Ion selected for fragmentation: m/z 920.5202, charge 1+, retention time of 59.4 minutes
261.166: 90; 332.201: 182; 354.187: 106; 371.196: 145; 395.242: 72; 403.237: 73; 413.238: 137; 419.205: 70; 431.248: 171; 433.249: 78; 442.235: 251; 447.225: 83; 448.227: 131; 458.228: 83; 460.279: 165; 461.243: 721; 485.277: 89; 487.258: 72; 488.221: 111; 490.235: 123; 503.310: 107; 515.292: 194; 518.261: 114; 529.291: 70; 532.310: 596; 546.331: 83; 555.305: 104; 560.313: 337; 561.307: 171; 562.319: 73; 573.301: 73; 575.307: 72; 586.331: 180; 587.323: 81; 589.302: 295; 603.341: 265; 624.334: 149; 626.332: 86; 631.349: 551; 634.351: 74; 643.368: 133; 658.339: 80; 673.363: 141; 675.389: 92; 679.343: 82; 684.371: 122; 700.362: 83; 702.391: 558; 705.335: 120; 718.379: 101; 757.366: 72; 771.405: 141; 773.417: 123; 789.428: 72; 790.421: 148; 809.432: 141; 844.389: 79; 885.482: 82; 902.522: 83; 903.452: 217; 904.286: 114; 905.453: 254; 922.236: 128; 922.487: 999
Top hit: FLAEVAASL (near certain)
Bonds covered: 7 of 8 | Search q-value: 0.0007 | Protein match: Cystic fibrosis transmembrane conductance regulator (CFTR, P13569) | Protein positions: 870-878 | Order not shown by the fragments: F1-L2
Assignments: 461.243: b4 | 532.310: a5 | 702.391: b7 | 631.349: b6 | 560.313: b5 | 332.201: b3 | 561.307: b5 13C | 460.279: y5 | 371.196: int AEVA | 771.405: b8-H2O | 413.238: int LAEV | 684.371: b7-H2O | 261.166: b2 | 902.522: prec-H2O | 433.249: a4 | 562.319: b5 13C2 | 789.428: b8

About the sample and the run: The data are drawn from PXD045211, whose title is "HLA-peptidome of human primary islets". The sample originates from Homo sapiens. Experimental condition: material: pancreatic islets; clinical group: non-diabetic donor; treatment: none (untreated); extract: HLA class I-bound peptides (W6/32 immunoprecipitation). Note that the peptides were measured with no protease digestion. Spectra from timsTOF SCP.